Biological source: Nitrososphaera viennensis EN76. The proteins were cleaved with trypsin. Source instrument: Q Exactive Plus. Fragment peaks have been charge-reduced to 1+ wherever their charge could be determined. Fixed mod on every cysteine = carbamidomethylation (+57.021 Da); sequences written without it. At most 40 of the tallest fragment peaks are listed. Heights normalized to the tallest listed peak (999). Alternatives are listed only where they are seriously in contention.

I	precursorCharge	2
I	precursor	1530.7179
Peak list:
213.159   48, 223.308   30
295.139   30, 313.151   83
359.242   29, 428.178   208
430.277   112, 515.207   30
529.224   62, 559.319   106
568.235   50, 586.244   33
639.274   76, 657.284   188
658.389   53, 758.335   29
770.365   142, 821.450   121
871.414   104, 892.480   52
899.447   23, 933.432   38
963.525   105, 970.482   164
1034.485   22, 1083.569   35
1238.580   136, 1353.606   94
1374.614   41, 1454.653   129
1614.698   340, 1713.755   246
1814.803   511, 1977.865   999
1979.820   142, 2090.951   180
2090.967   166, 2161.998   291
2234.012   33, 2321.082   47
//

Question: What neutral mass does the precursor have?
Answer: 3059.421 Da, where the mass equals 2 times (m/z − 1.00728).

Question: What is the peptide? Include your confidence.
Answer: VITPSQDSAAIYTVCTDCDAAYVEAAIR
Confidence in the match: very high, 99%

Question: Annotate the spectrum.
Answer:
213.159 b2
295.139 internal PSQ-H2O
313.151 internal PSQ
359.242 y3
428.178 internal PSQD
430.277 y4
515.207 internal PSQDS
559.319 y5
586.244 internal PSQDSA
658.389 y6
821.450 y7
892.480 y8
899.447 b9
963.525 y9
970.482 b10
1083.569 b11
1238.580 y11
1353.606 y12
1454.653 y13
1614.698 y14
1713.755 y15
1814.803 y16
1977.865 y17
2090.951 y18
2161.998 y19